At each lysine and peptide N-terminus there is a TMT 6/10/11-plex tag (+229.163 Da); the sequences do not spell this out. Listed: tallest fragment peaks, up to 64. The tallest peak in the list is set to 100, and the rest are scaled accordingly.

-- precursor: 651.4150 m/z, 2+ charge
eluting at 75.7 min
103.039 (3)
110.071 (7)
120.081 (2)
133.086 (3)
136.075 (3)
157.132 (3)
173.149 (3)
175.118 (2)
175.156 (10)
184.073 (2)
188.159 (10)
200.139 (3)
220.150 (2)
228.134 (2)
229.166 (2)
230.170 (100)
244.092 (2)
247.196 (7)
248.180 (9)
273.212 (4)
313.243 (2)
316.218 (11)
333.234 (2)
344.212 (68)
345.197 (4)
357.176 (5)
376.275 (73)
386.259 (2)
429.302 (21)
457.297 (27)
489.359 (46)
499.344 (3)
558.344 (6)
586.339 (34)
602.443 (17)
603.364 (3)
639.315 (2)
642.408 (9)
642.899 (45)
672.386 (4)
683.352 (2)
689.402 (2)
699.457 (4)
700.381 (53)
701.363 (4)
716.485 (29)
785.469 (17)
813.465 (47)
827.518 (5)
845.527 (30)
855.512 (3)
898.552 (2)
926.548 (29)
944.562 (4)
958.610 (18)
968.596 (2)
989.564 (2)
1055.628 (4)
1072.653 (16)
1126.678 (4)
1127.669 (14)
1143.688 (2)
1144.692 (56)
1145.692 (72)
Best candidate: NIENIIK
Probability: 0.30
Close rivals: NLENLLK (confidence 0.30); NIENLLK (confidence 0.30)
Measured neutral mass: 1300.815 Da
Fragment assignments (top candidate):
103.039 (3) unknown
110.071 (7) unknown
120.081 (2) unknown
133.086 (3) unknown
136.075 (3) unknown
157.132 (3) unknown
173.149 (3) unknown
175.118 (2) unknown
175.156 (10) unknown
184.073 (2) unknown
188.159 (10) unknown
200.139 (3) int NI-CO
220.150 (2) unknown
228.134 (2) int NI
229.166 (2) unknown
230.170 (100) intact tag
244.092 (2) int EN
247.196 (7) unknown
248.180 (9) unknown
273.212 (4) unknown
313.243 (2) unknown
316.218 (11) a1
333.234 (2) unknown
344.212 (68) b1
345.197 (4) unknown
357.176 (5) int IEN
376.275 (73) y1
386.259 (2) unknown
429.302 (21) a2
457.297 (27) b2
489.359 (46) y2
499.344 (3) unknown
558.344 (6) a3
586.339 (34) b3
602.443 (17) y3
603.364 (3) unknown
639.315 (2) unknown
642.408 (9) p-H2O^2+
642.899 (45) p-NH3^2+
672.386 (4) a4
683.352 (2) b4-NH3
689.402 (2) unknown
699.457 (4) y4-NH3
700.381 (53) b4
701.363 (4) unknown
716.485 (29) y4
785.469 (17) a5
813.465 (47) b5
827.518 (5) y5-H2O
845.527 (30) y5
855.512 (3) unknown
898.552 (2) a6
926.548 (29) b6
944.562 (4) unknown
958.610 (18) y6
968.596 (2) unknown
989.564 (2) unknown
1055.628 (4) unknown
1072.653 (16) unknown
1126.678 (4) unknown
1127.669 (14) unknown
1143.688 (2) unknown
1144.692 (56) unknown
1145.692 (72) unknown

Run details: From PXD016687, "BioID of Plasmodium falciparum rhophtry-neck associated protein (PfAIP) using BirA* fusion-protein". The sample was taken from Plasmodium falciparum. Recorded for this sample: material: schizont-infected erythrocytes; genotype: PfAIP-2xFKBP-GFP with mCherry-FRB-BirA* ligase; extract: streptavidin enrichment of biotinylated proteins; method: TMT labelling, nanoLC-MS/MS Q Exactive Plus, positive DDA; mixed samples: rapalog-treated and untreated. Digestion of the proteins employed trypsin.